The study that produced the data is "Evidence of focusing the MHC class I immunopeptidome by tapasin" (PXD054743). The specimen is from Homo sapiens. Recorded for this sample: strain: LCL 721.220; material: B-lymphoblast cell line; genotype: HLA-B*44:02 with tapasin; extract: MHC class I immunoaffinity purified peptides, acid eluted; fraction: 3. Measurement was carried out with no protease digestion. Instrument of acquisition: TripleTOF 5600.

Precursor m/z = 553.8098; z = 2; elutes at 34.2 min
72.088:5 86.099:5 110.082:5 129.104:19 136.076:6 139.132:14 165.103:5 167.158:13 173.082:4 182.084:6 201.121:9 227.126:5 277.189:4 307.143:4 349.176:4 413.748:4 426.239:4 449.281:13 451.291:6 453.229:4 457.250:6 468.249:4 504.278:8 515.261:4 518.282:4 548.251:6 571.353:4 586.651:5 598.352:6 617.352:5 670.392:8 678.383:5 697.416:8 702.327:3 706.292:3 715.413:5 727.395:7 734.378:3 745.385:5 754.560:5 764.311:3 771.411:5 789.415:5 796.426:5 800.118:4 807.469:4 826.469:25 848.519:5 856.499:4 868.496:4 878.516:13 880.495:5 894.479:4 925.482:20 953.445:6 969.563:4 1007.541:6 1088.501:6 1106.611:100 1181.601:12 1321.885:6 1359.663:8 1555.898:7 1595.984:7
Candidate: VEALREKVY
Confidence: secure
Mods: none | Chemical formula: C50H83N13O15 | Monoisotopic mass: 1105.6132 Da | Explained intensity: 36% | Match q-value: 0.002 | Protein match: Retinoic acid receptor RXR-alpha (RXRA, P19793) | Position in protein: 389-397 | Protein's organism: Homo sapiens | Neutral mass: 1105.605 Da | Order taken from the database: L4-K7
Labelled peaks:
y1	182.084
y6	807.469
y7	878.516
y8	1007.541
y8^2	504.278
b7	826.469
b7^2	413.748
a2	201.121
p	1106.611
imm(L/I)	86.099
imm(Y)	136.076